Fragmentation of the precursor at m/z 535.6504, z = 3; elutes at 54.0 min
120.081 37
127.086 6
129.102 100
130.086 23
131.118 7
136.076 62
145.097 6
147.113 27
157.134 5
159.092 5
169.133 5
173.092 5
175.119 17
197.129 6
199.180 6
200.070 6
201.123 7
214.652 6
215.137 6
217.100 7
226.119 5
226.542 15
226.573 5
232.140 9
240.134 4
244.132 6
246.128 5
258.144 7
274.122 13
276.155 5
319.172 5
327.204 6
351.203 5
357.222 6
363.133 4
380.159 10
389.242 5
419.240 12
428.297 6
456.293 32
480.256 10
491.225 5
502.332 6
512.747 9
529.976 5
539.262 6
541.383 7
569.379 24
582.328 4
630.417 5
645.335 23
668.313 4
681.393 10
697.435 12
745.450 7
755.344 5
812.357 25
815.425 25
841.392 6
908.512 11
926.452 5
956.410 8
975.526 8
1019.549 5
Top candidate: SRLVIQYDKLLEK
Posterior probability: 0.99
PTMs: none
Calculated monoisotopic mass: 1603.9297 Da
Precursor error: -0.2 ppm
Cleavages seen: 11 of 12
Protein: DNA-directed RNA polymerase subunit omega (rpoZ, H9UER9)
Location: 2-14
Taxon: Fervidobacterium pennivorans
What each peak is:
  129.102 y1-H2O
  130.086 y1-NH3
  136.076 immonium Y
  147.113 y1
  258.144 y2-H2O
  276.155 y2
  357.222 b3
  389.242 y3
  428.297 a4
  456.293 b4
  502.332 y4
  529.976 prec-NH3^3+
  541.383 a5
  569.379 b5
  630.417 y5
  681.393 y11^2+
  697.435 b6
  745.450 y6
  908.512 y7
  975.526 b8
  1019.549 y8-NH3
Probable second peptide in the scan: VPKENLLGSEGMGFK, charge 3, m/z 535.95; its peaks: b2 197.129, y3 351.203, y5 539.262, y7 755.344, y8 812.357

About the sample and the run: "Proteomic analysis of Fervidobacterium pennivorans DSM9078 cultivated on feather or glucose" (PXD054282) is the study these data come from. Source organism: Fervidobacterium pennivorans DSM 9078. Conditions of this sample: strain: DSM 9078; genome: CP003260. Digestion enzyme: trypsin. The experiment used Orbitrap Exploris 480 as its mass spectrometer.